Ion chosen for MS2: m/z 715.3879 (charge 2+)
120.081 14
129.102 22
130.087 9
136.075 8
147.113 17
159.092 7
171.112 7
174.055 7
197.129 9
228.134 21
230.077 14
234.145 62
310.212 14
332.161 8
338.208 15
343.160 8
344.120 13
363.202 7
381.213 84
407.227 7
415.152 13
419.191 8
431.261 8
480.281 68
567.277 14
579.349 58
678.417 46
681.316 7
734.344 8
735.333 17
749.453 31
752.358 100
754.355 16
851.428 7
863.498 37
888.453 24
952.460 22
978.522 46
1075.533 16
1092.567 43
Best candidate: (pyro)-QLINDNAVVVFSK - 0.99
Mods: cyclisation to pyroglutamate on the N-terminus | Chemical formula: C65H104N16O20 | Mass error: -0.0 ppm | Matched intensity: 86% | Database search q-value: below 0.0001 | Source protein: Glutaredoxin domain-containing protein (SMACR_03922, A0A8S9A1F4) | Neutral mass: 1428.761 Da
Ion assignments: 120.081 imm. F, 129.102 y1-18, 130.087 y1-17, 147.113 y1, 171.112 int(AV), 197.129 a2, 228.134 int(IN), 230.077 int(ND), 234.145 y2, 310.212 a3, 338.208 b3, 343.160 int(IND), 344.120 int(NDN), 363.202 y3-18, 381.213 y3, 480.281 y4, 567.277 b5, 579.349 y5, 678.417 y6, 681.316 b6, 734.344 b7-18, 735.333 b7-17, 749.453 y7, 752.358 b7, 851.428 b8, 863.498 y8, 978.522 y9, 1075.533 y10-17, 1092.567 y10

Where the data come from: Sample species: Sordaria macrospora. enzyme=trypsin.